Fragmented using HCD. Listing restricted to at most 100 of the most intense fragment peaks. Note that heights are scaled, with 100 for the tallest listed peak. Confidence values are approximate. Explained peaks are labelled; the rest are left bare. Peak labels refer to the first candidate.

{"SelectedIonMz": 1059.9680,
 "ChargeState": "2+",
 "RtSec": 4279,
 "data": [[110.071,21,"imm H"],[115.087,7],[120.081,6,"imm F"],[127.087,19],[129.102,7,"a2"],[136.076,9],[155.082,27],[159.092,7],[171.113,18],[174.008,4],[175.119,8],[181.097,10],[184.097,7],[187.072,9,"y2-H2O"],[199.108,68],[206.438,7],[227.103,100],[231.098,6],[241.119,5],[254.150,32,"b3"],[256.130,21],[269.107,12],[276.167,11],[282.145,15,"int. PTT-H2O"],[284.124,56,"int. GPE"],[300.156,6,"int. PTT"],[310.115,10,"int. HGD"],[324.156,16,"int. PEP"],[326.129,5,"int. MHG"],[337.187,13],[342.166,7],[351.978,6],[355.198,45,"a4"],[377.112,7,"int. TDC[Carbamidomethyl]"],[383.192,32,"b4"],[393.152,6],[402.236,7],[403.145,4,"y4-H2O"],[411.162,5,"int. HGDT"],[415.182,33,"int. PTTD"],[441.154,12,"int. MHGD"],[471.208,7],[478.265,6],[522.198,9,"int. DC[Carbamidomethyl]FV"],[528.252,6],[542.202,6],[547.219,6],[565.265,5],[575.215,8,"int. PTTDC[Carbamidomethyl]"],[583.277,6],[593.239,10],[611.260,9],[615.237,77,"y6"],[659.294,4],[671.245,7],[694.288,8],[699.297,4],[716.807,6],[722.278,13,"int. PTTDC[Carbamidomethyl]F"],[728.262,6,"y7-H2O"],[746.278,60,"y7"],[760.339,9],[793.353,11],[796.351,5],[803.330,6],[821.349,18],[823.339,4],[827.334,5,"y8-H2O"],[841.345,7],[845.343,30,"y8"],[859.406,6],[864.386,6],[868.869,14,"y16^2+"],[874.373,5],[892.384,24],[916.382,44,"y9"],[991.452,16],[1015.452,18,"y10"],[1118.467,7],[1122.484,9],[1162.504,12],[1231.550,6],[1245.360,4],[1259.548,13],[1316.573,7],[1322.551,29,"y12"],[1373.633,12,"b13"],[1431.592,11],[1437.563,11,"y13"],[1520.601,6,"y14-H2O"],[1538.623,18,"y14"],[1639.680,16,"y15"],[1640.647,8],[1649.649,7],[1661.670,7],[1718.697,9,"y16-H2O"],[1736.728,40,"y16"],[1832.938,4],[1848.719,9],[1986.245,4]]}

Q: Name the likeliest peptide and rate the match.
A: VGPEPTTDC[Carbamidomethyl]FVAVMHGDTEG
Estimated probability: 90%

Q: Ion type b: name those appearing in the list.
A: b3, b4 and b13.

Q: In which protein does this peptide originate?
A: EH domain-containing protein 2 (EHD2, Q9NZN4), residues 88 to 107.

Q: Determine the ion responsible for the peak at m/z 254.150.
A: At m/z 254.150: b3, corresponding to the first 3 residues (VGP), charge 1+.

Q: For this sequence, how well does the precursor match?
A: The deviation from the calculated m/z of 1059.9590 is +8.5 ppm.